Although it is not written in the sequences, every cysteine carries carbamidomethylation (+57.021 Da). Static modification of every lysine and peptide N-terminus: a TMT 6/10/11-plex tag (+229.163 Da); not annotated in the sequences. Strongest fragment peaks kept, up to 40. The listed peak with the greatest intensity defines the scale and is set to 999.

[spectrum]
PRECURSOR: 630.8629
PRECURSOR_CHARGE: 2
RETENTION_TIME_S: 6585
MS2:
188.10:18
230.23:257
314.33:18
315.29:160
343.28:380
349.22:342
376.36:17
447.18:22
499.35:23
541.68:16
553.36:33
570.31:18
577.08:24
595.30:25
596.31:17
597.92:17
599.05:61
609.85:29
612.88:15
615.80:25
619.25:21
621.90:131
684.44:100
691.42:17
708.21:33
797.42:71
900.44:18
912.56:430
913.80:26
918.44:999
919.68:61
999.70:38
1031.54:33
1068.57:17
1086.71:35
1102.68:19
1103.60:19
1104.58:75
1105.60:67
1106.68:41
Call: LPLMIDSSR - 0.99
Modifications: only the fixed ones; Mass error: +0.2 ppm; Matched intensity: 75%; Source protein: Methionine synthase (PAPYR_5128, A0ABQ8UIL1); Protein positions: 459-467
Ions assigned: 315.29 -> a1, 343.28 -> b1, 349.22 -> y3, 447.18 -> y4-NH3, 553.36 -> b3, 621.90 -> precursor-H2O++, 684.44 -> b4, 708.21 -> y6, 797.42 -> b5, 900.44 -> y8-H2O, 912.56 -> b6, 918.44 -> y8, 999.70 -> b7, 1068.57 -> b8-H2O, 1086.71 -> b8

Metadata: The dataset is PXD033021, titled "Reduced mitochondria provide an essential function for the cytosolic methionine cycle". The material is from Paratrimastix pyriformis. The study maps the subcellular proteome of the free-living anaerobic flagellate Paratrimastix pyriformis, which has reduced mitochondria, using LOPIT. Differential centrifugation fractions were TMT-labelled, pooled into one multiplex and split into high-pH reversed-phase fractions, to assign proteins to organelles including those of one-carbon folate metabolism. Experimental condition: material: cells; tmt channels: differential centrifugation subcellular fractions (LOPIT). Protease used: trypsin. Mass spectrometer Orbitrap Fusion, fragmentation CID. Fragment tolerance: 0.5 m/z.